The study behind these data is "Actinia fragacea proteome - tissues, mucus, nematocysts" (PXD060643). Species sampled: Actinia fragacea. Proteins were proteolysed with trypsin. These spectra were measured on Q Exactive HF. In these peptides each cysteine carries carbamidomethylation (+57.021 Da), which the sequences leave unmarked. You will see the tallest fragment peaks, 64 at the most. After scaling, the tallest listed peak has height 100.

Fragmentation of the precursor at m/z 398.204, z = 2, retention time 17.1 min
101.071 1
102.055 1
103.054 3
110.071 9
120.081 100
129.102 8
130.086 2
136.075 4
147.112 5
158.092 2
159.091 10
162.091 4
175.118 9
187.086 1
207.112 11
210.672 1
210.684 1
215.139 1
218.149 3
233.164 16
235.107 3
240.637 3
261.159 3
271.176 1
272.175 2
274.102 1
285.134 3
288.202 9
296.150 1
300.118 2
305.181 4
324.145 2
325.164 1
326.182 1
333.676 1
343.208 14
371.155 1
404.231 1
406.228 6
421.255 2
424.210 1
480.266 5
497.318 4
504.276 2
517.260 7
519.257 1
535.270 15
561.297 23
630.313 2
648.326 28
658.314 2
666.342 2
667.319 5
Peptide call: FSGSEIR (98%)
Modifications: none
Molecular formula: C34H54N10O12
Theoretical neutral mass: 794.3923 Da
Bond coverage: 5 of 6
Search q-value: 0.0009
Protein match: Mitochondrial-processing peptidase subunit beta (LOC116305449, A0A6P8IZ41)
Residues: 275-281
Measured neutral mass: 794.393 Da
Matched peaks:
102.055  imm E
120.081  imm F
158.092  y1-NH3
175.118  y1
207.112  a2
235.107  b2
271.176  y2-NH3
274.102  int GSE
288.202  y2
504.276  y4
561.297  y5
630.313  y6-H2O
648.326  y6